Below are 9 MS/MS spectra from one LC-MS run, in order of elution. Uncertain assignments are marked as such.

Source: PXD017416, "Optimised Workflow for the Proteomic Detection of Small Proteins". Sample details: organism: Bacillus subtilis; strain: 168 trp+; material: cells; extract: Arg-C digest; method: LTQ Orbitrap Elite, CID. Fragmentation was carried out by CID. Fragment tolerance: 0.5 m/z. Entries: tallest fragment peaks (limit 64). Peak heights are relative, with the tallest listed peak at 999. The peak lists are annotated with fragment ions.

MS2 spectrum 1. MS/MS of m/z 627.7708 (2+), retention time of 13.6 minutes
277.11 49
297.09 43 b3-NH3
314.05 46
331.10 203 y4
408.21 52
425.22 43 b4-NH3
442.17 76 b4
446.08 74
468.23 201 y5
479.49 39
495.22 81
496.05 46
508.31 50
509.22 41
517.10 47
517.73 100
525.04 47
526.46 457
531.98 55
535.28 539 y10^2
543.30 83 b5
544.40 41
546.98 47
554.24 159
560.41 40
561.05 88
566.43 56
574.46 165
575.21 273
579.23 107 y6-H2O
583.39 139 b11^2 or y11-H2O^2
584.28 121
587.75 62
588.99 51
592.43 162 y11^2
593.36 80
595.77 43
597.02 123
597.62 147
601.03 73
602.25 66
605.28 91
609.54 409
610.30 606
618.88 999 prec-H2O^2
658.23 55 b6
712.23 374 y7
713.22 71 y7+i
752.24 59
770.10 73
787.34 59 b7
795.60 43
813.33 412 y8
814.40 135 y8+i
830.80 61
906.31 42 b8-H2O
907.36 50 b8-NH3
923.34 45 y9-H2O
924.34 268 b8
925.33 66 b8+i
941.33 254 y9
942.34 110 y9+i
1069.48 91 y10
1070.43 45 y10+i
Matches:
  ANQQTDEHPGSA - very high
Intensity explained: 53%
Backbone bonds with an ion: 8 of 11

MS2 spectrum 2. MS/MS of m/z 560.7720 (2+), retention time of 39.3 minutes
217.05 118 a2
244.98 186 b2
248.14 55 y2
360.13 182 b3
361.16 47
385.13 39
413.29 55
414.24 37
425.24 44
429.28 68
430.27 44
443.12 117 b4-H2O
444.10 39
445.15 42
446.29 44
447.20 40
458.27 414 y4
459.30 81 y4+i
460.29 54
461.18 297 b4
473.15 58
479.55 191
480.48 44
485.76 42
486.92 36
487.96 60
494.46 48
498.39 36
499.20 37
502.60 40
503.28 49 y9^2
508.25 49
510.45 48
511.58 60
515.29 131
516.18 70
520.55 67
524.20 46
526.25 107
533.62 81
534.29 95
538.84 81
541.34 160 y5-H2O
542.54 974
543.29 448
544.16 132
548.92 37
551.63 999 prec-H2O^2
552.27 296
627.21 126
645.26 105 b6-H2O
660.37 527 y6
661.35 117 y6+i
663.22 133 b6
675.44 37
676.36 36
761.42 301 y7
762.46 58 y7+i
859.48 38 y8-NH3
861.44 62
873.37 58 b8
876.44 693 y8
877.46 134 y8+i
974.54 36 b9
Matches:
  N(deam)EDTTTPITK - very high
Intensity explained: 54%
Backbone bonds with an ion: 7 of 9

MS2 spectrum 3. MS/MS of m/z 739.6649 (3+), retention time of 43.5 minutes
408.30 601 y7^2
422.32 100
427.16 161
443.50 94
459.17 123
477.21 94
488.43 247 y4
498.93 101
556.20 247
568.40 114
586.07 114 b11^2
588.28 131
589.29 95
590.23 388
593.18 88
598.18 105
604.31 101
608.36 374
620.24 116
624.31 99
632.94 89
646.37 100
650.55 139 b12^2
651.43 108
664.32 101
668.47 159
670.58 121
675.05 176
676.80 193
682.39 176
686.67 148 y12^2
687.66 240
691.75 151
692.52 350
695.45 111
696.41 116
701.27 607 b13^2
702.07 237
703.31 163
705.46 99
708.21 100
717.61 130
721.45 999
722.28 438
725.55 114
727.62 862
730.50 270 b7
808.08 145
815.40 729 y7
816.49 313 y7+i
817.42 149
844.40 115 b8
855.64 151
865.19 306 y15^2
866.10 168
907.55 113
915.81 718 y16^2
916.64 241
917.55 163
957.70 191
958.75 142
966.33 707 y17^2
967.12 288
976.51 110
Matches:
  GNITTDKNPNDETPDDPTDR via the M+2 peak - low
  GNITTDKNPN(deam)DETPDDPTDR via the M+1 peak - very low
Deamidation and a 13C precursor both add about 1 Da.

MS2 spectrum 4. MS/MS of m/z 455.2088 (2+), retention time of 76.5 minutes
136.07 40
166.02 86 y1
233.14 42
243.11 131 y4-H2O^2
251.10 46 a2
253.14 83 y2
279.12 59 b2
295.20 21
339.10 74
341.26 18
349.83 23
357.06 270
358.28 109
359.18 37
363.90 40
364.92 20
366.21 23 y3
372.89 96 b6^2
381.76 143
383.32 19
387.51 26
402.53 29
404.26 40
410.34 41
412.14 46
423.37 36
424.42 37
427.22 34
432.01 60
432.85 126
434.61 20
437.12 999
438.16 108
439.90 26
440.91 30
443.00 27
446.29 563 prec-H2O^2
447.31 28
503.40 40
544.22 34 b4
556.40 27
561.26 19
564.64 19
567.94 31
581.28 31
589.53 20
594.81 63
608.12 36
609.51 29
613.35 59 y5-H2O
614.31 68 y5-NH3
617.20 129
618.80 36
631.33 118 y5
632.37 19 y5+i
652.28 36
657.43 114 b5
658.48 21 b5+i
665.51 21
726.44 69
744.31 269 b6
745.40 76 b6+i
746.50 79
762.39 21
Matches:
  YDQHLSF - very high
Intensity explained: 36%
Backbone bonds with an ion: 4 of 6

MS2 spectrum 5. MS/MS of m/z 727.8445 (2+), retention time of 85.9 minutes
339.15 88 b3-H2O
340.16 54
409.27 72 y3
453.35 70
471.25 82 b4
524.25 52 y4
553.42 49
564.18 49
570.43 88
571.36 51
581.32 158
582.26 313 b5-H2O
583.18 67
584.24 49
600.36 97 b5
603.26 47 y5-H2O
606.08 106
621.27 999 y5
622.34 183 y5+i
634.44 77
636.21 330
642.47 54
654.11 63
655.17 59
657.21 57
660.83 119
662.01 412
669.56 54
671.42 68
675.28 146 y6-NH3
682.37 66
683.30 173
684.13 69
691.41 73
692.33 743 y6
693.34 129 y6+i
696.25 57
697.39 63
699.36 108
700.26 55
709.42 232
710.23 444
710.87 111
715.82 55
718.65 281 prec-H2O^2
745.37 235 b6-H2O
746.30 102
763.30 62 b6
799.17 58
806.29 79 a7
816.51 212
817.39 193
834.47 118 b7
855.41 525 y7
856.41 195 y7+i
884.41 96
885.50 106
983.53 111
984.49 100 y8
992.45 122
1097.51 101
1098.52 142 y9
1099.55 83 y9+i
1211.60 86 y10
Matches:
  ENLNQ(deam)YAPDYVK - moderate
  ENLN(deam)QYAPDYVK - very low
Localization is not certain.

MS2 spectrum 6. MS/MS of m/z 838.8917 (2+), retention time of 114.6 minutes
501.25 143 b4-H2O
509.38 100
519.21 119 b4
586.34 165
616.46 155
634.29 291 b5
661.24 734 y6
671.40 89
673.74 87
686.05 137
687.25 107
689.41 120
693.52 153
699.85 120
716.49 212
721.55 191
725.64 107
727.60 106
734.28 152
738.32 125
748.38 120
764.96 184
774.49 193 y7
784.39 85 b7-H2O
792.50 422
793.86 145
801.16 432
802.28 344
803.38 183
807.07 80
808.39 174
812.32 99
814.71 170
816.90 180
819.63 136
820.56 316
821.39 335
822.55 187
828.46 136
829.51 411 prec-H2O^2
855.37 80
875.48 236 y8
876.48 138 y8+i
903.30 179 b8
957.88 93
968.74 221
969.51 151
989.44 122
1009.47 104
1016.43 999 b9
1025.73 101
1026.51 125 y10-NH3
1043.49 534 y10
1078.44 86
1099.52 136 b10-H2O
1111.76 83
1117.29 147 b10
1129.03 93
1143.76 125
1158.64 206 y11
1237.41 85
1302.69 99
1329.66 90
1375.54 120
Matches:
  EQNFDPATITNEQLG - high
Intensity explained: 39%
Backbone bonds with an ion: 6 of 14

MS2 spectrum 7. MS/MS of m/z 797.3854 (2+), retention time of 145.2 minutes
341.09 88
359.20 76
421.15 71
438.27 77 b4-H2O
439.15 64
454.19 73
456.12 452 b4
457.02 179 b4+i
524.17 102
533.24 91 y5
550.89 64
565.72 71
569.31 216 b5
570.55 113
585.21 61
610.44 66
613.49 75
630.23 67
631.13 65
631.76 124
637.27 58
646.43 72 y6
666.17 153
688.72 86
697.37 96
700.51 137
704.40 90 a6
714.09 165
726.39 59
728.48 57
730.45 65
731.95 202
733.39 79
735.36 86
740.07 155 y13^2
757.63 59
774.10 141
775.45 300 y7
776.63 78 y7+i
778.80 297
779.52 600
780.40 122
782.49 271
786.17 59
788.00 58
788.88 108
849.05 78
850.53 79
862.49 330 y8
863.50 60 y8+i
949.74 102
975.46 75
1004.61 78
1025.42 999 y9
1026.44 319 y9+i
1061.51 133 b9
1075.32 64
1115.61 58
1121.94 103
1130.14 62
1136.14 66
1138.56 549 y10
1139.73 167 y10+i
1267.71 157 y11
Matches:
  N(deam)PNEIYSEISEVAK - high
  NPN(deam)EIYSEISEVAK - very low
Localization is not certain.
Intensity explained: 47%
Backbone bonds with an ion: 8 of 13

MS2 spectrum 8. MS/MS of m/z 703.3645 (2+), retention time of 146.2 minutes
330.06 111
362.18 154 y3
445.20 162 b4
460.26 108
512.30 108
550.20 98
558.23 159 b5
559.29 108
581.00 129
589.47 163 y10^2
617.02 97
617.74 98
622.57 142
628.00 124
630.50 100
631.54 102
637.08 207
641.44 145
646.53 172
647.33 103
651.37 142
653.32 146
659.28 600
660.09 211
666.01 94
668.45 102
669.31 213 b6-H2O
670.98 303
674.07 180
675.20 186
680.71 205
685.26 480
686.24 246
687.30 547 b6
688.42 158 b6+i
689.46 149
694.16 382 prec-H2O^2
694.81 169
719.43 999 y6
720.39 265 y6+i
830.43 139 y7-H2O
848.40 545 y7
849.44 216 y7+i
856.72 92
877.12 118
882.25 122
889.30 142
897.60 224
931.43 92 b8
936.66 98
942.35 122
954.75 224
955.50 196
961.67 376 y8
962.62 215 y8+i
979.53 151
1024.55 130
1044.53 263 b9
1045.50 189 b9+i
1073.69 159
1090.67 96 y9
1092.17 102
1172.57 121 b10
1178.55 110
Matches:
  N(deam)LSELEPFIQSK - high
Intensity explained: 43%
Backbone bonds with an ion: 8 of 11

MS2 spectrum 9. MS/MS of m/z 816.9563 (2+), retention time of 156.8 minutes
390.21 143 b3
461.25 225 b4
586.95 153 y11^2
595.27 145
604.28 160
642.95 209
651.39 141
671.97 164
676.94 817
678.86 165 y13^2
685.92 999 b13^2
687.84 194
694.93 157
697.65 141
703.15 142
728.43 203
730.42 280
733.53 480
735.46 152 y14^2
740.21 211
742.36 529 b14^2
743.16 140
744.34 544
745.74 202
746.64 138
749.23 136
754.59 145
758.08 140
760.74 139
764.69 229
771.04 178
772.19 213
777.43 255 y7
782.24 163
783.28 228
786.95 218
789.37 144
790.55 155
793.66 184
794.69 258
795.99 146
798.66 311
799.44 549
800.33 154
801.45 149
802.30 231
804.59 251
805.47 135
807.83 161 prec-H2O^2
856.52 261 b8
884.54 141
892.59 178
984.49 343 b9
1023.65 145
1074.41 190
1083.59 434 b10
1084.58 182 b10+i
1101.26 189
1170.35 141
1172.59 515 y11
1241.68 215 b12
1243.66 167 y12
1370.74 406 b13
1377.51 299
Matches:
  YILAPKGIQVGTEIM - very high
Intensity explained: 34%
Backbone bonds with an ion: 10 of 14